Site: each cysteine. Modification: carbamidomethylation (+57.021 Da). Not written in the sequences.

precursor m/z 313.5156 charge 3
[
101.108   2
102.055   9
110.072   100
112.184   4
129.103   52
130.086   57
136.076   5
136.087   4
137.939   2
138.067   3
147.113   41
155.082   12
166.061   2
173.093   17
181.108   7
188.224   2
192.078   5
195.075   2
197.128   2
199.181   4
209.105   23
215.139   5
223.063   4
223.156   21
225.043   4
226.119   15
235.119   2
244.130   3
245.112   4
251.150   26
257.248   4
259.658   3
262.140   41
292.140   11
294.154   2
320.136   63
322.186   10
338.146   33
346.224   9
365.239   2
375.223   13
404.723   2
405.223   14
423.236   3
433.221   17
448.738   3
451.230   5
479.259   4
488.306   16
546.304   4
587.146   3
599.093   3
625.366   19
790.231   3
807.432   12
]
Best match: IEAHLIDK (high)
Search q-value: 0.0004 | Precursor neutral mass: 937.525 Da
Marked peaks: 110.07: Imm-H; 320.14: EAH-H2O internal; 130.09: y1-NH3; 129.10: y1-H2O; 147.11: y1; 262.14: y2; 338.15: EAH internal; 251.15: HL internal; 209.11: AH internal; 223.16: HL-CO internal; 625.37: y5; 433.22: b4-H2O; 488.31: y4; 226.12: b4++; 375.22: y3; 807.43: y7-H2O; 322.19: AHL internal; 102.06: Imm-E; 181.11: AH-CO internal; 451.23: b4; 215.14: a2; 245.11: y2-NH3; 479.26: HLID internal; 546.30: b5-H2O; 423.24: a4; 244.13: y2-H2O; 101.11: Imm-K

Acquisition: Experimental condition: organism: Treponema pedis; material: cell pellet. Cleavage enzyme: trypsin. Mass spectrometer: Q Exactive.